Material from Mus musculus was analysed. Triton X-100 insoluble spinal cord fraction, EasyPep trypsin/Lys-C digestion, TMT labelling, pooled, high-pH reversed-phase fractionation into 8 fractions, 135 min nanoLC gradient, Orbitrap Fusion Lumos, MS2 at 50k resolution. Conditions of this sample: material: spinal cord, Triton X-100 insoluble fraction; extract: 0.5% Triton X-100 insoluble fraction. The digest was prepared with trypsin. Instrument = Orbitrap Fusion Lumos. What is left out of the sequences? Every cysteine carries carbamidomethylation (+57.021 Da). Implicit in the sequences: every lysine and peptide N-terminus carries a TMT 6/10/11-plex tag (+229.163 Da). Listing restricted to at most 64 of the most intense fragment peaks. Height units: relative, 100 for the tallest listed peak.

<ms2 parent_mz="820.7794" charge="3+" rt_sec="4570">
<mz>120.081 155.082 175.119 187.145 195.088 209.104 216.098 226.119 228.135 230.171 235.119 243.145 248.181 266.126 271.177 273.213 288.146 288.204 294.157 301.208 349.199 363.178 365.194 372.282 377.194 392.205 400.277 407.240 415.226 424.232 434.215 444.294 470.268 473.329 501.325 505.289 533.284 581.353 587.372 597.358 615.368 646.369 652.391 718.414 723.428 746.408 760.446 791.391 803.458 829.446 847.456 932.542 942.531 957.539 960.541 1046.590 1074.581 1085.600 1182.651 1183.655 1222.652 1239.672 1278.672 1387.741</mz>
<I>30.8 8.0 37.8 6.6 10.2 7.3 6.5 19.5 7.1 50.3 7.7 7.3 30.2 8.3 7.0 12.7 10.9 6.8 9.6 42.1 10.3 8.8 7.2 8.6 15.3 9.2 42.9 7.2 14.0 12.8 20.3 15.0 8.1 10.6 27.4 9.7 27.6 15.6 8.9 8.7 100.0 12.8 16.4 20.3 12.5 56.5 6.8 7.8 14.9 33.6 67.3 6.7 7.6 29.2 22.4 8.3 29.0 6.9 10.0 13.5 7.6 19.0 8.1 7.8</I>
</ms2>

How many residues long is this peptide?
21 residues.

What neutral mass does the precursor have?
First m/z − 1.00728, then × 3: 2459.316 Da.

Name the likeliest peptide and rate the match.
AVTNMTLNFGPQHPAAHGVLR [firm, 99%]

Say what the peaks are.
175.119 (y1), 288.204 (y2), 444.294 (y4), 581.353 (y5), 652.391 (y6), 723.428 (y7), 957.539 (y9), 1085.600 (y10), 1182.651 (y11), 1239.672 (y12), 301.208 (b1), 400.277 (b2), 501.325 (b3), 615.368 (b4), 746.408 (b5), 847.456 (b6), 960.541 (b7), 1074.581 (b8), 1278.672 (b10), 271.177 (y2-NH3), 803.458 (y8-NH3), 1222.652 (y12-NH3), 597.358 (b4-H2O), 829.446 (b6-H2O), 942.531 (b7-H2O), 273.213 (a1), 372.282 (a2), 473.329 (a3), 587.372 (a4), 718.414 (a5), 932.542 (a7), 1046.590 (a8), 155.082 (int. GP), 195.088 (int. HG), 209.104 (int. AH), 216.098 (int. TN), 226.119 (int. PQ), 228.135 (int. LN), 235.119 (int. HP), 266.126 (int. QH), 294.157 (int. HGV), 363.178 (int. PQH), 365.194 (int. AHGV), 377.194 (int. HPAA), 407.240 (int. HGVL), 434.215 (int. QHPA), 533.284 (int. PAAHGV), 120.081 (Imm-F), 230.171 (cleaved tag), 1183.655 (y11 M+1)

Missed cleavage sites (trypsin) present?
Missed sites: 0.